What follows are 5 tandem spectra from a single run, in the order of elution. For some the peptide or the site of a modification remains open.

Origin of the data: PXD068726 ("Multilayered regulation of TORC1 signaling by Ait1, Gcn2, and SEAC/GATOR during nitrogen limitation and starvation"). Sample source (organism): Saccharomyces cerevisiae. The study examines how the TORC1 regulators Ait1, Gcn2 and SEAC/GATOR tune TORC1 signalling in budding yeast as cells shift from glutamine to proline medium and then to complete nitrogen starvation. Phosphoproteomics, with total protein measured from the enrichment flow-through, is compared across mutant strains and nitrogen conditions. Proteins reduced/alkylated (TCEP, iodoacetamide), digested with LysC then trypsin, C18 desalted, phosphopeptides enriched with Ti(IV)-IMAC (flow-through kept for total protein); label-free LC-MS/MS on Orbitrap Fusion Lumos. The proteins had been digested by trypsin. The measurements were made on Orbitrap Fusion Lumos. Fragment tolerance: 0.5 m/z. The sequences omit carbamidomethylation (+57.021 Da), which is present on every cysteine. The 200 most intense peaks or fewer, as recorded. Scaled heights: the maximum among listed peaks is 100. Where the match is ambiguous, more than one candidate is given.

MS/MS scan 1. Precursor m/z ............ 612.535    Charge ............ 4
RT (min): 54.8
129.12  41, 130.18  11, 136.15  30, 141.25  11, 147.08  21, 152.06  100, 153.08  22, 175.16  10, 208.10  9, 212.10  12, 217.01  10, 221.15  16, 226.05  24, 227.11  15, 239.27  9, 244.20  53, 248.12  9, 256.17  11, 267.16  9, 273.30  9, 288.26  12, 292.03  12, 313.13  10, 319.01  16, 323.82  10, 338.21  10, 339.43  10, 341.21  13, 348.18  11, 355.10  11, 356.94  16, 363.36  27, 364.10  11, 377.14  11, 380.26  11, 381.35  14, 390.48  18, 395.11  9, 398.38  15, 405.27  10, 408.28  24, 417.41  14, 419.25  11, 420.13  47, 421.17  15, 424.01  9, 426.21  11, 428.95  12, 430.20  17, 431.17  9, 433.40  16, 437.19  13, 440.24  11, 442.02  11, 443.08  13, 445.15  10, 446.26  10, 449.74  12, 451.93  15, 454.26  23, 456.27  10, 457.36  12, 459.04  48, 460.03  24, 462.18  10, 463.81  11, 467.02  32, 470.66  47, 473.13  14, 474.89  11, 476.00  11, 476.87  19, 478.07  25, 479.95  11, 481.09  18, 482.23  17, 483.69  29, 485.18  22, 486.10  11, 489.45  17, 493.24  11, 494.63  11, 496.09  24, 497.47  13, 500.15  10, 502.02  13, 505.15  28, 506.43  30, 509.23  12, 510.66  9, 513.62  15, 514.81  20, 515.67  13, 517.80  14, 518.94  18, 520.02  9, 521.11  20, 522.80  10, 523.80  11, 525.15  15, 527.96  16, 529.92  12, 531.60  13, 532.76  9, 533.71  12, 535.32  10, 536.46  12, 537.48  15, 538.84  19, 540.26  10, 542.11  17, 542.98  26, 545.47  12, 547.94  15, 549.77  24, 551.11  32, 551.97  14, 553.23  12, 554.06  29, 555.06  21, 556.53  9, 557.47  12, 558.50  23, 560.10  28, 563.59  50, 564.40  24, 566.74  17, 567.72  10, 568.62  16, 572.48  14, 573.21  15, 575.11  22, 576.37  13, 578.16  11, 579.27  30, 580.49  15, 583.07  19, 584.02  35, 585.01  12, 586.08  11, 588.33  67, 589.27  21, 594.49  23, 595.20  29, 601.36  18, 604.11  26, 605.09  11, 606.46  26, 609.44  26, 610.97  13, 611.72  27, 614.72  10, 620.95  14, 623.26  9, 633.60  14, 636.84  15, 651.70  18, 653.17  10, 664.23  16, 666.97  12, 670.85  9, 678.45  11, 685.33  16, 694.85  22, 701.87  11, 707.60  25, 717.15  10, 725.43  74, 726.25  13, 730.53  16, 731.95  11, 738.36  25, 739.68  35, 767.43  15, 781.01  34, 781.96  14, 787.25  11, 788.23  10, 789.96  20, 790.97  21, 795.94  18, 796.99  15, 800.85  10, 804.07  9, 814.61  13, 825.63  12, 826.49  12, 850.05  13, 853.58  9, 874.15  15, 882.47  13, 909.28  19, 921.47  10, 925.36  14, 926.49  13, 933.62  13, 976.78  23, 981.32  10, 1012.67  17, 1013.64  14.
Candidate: KT(ph)SVSTNAENDHASSLHEGNLR
Conf.: 55%
Could also be: KTS(ph)VSTNAENDHASSLHEGNLR - 25%; KTSVS(ph)TNAENDHASSLHEGNLR - 10%; KTSVST(ph)NAENDHASSLHEGNLR - 5%
Neutral mass: 2446.111 Da
Peak identities (first sequence): y6 or y13^2 (725.43), y4 (459.04), y9 (1012.67), y8 (925.36), y9 iso1 (1013.64), y2 (288.26), y1 (175.16)

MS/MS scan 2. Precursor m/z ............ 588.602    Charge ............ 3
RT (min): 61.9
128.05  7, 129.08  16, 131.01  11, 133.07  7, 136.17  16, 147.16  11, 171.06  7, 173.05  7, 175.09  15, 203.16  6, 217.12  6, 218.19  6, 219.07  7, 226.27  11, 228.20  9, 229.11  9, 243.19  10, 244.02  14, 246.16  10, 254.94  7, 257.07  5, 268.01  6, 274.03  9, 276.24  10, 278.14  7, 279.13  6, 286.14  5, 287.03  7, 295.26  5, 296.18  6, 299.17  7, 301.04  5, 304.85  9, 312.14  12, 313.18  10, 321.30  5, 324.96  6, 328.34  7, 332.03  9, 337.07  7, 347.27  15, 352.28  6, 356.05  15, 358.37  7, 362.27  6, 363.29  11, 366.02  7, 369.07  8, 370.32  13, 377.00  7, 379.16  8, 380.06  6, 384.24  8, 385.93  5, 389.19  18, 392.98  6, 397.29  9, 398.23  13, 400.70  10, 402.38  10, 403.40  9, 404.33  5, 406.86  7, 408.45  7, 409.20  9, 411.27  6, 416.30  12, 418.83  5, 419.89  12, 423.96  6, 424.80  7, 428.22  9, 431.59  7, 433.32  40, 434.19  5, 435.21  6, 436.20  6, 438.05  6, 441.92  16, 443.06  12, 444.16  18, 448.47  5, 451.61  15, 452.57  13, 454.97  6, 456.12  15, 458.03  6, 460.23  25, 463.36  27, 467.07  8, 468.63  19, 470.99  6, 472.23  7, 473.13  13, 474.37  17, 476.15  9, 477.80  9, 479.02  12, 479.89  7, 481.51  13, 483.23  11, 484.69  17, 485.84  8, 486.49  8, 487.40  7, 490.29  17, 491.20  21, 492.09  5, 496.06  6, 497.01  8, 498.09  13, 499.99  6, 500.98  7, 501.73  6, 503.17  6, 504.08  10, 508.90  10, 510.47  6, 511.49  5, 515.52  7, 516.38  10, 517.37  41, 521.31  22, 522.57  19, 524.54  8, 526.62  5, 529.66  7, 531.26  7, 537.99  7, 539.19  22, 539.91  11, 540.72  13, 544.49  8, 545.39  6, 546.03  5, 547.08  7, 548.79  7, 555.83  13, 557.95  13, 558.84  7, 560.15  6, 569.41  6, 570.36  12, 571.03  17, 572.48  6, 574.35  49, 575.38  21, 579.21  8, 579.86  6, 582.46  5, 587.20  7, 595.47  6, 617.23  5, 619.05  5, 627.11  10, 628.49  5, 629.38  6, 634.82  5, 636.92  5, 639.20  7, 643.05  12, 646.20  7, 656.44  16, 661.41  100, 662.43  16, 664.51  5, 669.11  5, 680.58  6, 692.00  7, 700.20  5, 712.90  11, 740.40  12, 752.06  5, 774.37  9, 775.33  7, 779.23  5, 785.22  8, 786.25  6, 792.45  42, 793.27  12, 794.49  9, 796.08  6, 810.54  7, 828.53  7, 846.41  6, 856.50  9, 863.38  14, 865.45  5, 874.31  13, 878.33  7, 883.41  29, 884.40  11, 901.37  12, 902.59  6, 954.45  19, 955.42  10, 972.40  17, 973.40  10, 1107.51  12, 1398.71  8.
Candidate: RSS(ph)STGTGSAMSGGLATR
Conf.: 35%
Could also be: RSSS(ph)TGTGSAMSGGLATR - 30%; RS(ph)SSTGTGSAMSGGLATR - 20%; RSSST(ph)GTGSAMSGGLATR - 10%
Neutral mass: 1762.784 Da
Peak identities (first sequence): y7 (661.41), y6 (574.35), y8 (792.45), y5 (517.37), y4 (460.23), b10-H2O (954.45), b10 (972.40), y7 iso1 (662.43), y1 (175.09), y3 (347.27), y9 (863.38), b9 (901.37), y8 iso1 (793.27), b10 iso1 (973.40), b9-H3PO4^2 (402.38), y2 (276.24), b10-H2O iso1 (955.42), y8-H2O (774.37), b6-NH3 (639.20), b3 (411.27)

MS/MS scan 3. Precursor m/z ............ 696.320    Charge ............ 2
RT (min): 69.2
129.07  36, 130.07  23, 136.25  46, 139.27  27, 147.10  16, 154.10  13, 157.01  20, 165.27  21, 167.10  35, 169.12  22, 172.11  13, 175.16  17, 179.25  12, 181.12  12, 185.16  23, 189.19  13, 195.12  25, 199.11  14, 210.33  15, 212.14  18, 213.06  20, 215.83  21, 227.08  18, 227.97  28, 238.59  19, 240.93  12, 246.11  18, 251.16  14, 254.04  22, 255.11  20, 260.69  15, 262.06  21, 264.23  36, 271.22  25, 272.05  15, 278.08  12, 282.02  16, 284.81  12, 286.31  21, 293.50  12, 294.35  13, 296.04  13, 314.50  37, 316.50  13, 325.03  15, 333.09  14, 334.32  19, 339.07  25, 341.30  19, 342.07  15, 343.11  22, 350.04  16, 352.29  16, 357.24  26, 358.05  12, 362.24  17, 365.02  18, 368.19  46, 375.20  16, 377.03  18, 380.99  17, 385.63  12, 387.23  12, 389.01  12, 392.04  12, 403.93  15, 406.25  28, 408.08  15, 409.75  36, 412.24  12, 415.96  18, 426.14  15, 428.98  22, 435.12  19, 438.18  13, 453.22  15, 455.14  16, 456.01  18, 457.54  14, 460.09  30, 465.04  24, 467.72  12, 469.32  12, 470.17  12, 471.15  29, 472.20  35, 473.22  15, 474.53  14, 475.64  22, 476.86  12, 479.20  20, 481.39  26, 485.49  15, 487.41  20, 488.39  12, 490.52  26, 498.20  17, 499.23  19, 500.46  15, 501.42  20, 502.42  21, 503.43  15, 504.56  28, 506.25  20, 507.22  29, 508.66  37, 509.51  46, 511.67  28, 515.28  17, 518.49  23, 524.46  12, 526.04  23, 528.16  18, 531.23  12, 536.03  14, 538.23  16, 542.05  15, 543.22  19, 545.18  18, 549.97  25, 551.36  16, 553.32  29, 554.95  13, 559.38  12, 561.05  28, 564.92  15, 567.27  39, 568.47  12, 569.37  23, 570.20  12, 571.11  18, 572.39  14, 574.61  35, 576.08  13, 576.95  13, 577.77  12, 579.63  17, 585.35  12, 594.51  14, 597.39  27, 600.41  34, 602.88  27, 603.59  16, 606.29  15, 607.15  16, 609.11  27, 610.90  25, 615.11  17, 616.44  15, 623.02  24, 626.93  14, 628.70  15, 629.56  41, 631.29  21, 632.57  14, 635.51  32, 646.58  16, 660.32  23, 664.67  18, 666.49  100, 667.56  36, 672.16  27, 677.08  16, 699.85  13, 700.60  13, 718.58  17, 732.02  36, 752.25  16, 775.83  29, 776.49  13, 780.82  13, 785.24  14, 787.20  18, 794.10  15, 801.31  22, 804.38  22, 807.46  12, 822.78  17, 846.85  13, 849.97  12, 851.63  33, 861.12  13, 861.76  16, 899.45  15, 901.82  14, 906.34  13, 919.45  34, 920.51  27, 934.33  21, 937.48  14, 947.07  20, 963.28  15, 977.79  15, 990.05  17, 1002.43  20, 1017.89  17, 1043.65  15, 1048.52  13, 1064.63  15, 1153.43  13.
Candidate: ASSEPSS(ph)PPPISR
Conf.: 75%
Could also be: ASSEPS(ph)SPPPISR - 20%
Neutral mass: 1390.625 Da
Peak identities (first sequence): y6 (666.49), y9^2 (509.51), y7-H3PO4^2 (368.19), y6 iso1 (667.56), y4 or b5 (472.20), y9-H3PO4 or b10-H3PO4 (919.45), y5 (569.37), y2 (262.06), b3 (246.11), y1 (175.16), y3 or b4 (375.20), y10-H3PO4 (1048.52)

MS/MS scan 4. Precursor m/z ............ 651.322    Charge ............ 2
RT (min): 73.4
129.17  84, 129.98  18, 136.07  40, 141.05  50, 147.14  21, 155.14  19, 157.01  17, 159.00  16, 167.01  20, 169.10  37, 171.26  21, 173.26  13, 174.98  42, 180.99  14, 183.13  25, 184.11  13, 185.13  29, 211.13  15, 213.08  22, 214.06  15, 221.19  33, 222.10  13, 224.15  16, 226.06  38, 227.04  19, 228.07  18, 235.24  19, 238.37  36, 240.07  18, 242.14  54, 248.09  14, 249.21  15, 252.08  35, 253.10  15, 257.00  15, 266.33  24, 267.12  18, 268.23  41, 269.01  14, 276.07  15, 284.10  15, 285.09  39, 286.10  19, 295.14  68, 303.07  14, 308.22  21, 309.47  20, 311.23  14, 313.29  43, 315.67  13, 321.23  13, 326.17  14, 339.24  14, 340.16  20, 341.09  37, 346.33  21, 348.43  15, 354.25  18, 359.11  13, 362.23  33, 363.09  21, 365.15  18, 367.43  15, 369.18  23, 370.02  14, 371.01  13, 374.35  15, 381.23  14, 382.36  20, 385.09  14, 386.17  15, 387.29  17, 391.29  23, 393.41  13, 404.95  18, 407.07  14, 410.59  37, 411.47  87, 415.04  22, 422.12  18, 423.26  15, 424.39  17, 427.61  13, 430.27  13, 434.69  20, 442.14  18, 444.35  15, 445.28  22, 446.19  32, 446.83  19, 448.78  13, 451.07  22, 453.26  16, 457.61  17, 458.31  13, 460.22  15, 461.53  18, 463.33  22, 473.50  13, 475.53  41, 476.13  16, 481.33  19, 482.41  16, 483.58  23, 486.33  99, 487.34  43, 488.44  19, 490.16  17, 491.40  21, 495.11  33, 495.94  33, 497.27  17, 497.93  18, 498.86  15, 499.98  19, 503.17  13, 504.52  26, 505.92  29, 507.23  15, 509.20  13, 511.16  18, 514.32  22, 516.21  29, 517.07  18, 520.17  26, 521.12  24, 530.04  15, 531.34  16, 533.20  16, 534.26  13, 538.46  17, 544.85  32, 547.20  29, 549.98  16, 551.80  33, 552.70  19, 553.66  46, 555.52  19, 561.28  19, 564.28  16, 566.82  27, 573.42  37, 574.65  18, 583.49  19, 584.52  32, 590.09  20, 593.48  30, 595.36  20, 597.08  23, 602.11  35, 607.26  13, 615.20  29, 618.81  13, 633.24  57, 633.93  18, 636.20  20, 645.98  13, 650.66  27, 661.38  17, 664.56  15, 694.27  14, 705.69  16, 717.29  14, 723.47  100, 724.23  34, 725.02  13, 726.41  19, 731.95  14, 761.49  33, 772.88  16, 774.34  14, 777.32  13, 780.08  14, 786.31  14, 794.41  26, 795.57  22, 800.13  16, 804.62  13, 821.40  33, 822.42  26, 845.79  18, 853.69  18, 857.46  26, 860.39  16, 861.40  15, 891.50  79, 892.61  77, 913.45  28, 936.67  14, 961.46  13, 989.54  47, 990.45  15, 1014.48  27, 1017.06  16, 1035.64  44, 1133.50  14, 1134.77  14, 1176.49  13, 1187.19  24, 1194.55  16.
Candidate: APGSPAPAS(ph)PTIR
Conf.: 98%
Mods: phosphorylation on S9
Matched intensity: 21%
Neutral mass: 1300.629 Da
Peak identities: y7-H3PO4 (723.47), y4 (486.33), y7^2 (411.47), y9-H3PO4 (891.50), b4-H2O (295.14), a2 (141.05), y9 (989.54), y11-H3PO4 (1035.64), y4 iso1 (487.34), b4 (313.29), y1 (174.98), b3 (226.06), b2 (169.10), precursor-H3PO4^2 (602.11), y7 (821.40), b10 (913.45), b11 (1014.48), y8-H3PO4 (794.41), b6 (481.33), y9 iso1 (990.45), y11 (1133.50)

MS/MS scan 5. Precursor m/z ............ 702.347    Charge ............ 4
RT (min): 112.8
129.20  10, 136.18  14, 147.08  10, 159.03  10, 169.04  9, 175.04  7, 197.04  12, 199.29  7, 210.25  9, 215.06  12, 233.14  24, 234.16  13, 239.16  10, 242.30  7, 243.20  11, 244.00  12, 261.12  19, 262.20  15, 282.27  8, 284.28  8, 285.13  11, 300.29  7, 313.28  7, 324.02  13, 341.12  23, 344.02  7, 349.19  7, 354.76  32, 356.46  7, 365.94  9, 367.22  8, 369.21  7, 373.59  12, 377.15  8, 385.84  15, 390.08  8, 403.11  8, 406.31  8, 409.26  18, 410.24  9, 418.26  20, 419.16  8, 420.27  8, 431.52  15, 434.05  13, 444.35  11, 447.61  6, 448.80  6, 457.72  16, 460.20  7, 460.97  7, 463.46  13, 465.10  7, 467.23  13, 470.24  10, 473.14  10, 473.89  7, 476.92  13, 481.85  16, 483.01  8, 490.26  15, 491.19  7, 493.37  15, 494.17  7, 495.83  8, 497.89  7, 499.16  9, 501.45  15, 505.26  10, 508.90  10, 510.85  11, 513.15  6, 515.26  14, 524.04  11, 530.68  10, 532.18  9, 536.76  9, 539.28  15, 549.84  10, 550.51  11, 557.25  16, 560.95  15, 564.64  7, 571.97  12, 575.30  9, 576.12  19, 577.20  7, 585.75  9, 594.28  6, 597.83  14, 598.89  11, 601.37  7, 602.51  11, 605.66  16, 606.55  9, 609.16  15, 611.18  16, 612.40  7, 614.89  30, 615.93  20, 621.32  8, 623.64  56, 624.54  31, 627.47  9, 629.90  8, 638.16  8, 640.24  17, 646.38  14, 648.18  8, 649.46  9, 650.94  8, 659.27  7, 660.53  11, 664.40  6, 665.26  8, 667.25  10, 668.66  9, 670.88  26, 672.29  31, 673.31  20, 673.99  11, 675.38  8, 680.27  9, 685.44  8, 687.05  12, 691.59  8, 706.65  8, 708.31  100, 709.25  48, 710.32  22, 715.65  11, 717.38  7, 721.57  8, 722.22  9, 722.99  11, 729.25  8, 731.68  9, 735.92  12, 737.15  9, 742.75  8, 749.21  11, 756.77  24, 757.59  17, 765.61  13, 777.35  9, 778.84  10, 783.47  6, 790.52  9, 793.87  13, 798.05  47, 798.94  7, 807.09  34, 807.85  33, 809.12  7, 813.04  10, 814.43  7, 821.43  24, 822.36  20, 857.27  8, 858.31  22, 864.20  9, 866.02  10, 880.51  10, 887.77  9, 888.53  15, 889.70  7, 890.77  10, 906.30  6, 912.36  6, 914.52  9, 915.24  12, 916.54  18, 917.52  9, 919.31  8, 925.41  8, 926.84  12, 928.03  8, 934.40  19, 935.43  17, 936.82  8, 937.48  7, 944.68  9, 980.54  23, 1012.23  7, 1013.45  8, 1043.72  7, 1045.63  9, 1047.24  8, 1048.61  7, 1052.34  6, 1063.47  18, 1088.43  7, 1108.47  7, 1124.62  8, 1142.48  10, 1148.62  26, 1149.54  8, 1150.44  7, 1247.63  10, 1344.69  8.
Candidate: RQS(ph)IDHGVGSEPVSTIEIIPSDSFR
Conf.: 55%
Could also be: RQSIDHGVGS(ph)EPVSTIEIIPSDSFR - 35%
Neutral mass: 2805.359 Da
Peak identities (first sequence): y6 (708.31), b12-H3PO4^2 or b11^2 (623.64), y6 iso1 (709.25), b15-H2O^2 (807.09), y6^2 (354.76), b12^2 (672.29), b11-H3PO4 (1148.62), y7 (821.43), y8 (934.40), y9 (1063.47), y3 (409.26), y5 (611.18), b4-H3PO4 or b9-H3PO4^2 (467.23), b14^2 (765.61), b2 (285.13), b5 (680.27), b18-H3PO4^2 (944.68), b11-H3PO4 iso1 (1149.54), b13-H3PO4 (1344.69), y1 (175.04), y5-NH3 (594.28)